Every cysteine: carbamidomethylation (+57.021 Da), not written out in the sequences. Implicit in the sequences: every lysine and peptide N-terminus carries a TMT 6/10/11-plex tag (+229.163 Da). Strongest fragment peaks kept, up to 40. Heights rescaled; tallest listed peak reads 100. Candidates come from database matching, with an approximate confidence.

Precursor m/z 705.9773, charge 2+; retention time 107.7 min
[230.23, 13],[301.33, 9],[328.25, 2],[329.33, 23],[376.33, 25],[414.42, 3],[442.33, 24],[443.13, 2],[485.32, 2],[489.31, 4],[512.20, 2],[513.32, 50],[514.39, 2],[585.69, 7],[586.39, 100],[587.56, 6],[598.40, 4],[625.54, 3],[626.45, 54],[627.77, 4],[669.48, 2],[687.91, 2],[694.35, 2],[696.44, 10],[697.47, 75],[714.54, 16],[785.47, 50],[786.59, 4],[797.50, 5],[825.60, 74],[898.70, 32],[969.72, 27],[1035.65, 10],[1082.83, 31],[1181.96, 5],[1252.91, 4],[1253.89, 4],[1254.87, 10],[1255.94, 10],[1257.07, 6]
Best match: VLAIAQPIK - 99%
Explained intensity: 78% | Backbone bonds with an ion: 8 of 8 | Source protein: NAD+ synthase (PAPYR_668, A0ABQ8UYM3) | Protein positions: 78-86 | Measured neutral mass: 1409.940 Da
Peak annotations: [(376.33, "y1"), (489.31, "y2"), (586.39, "y3"), (714.54, "y4"), (785.47, "y5"), (898.70, "y6"), (969.72, "y7"), (1082.83, "y8"), (329.33, "b1"), (442.33, "b2"), (513.32, "b3"), (626.45, "b4"), (825.60, "b6"), (1035.65, "b8"), (301.33, "a1"), (414.42, "a2"), (598.40, "a4"), (669.48, "a5"), (797.50, "a6"), (443.13, "b2 M+1"), (514.39, "b3 M+1"), (587.56, "y3 M+1"), (786.59, "y5 M+1")]

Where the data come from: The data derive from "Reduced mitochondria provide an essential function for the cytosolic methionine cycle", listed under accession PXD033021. The sample was prepared from Paratrimastix pyriformis. Experimental condition: material: cells; tmt channels: differential centrifugation subcellular fractions (LOPIT). Proteolysis: trypsin. For these measurements the instrument was Orbitrap Fusion and fragmentation was done by CID. Expect fragment mass errors of up to 0.5 m/z.